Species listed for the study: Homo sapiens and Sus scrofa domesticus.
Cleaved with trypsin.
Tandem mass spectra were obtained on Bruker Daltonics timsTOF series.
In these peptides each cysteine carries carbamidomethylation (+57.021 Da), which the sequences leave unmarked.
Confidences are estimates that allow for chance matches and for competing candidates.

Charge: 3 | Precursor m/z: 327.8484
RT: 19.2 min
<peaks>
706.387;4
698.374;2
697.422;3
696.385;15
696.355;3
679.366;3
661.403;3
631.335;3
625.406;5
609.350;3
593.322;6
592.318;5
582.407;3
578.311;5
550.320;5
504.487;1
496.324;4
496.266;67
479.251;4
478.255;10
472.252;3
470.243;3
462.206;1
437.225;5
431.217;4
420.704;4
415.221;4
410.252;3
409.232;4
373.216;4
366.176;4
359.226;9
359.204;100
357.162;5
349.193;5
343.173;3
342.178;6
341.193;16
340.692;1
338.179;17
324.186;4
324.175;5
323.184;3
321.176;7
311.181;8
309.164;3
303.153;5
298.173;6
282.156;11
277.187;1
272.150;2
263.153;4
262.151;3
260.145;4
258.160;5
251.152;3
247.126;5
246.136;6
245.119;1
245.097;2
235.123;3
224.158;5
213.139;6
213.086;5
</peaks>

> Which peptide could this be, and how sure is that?
WVSLHPSR (99%)

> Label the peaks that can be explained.
  262.151 y2
  359.204 y3
  496.266 y4
  609.350 y5
  696.385 y6
  341.193 y3-H2O
  342.178 y3-NH3
  478.255 y4-H2O
  592.318 y5-NH3
  679.366 y6-NH3
  258.160 a2
  235.123 internal-HP
  251.152 internal-LH

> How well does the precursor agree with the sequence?
Error +4.2 ppm vs. calculated m/z 327.8470.